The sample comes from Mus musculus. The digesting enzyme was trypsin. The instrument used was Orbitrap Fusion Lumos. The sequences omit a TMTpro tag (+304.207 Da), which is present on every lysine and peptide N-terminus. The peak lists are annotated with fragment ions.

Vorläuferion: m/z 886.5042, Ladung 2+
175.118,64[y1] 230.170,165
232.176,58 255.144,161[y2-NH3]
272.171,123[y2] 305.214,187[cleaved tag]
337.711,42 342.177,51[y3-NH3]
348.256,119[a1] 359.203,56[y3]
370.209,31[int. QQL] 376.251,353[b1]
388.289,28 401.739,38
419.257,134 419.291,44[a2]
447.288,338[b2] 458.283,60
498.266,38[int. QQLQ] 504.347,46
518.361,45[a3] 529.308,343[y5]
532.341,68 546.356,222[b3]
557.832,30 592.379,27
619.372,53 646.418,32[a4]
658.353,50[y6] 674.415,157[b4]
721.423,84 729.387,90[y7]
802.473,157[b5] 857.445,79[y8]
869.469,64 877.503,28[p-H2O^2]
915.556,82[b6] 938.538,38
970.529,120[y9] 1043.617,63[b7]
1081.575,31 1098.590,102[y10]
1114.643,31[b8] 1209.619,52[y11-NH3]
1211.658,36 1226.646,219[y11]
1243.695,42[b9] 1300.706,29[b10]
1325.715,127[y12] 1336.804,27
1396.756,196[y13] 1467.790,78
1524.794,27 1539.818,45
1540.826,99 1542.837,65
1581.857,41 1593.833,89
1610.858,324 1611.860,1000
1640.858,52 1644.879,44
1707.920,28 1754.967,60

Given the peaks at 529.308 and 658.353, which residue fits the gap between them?
The observed gap, 129.045, agrees with the residue mass of glutamate (E), 129.043.

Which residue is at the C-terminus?
That is arginine (R).

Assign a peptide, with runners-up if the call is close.
AAVQQLQAEGLSPR (very strong)

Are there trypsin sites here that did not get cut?
No.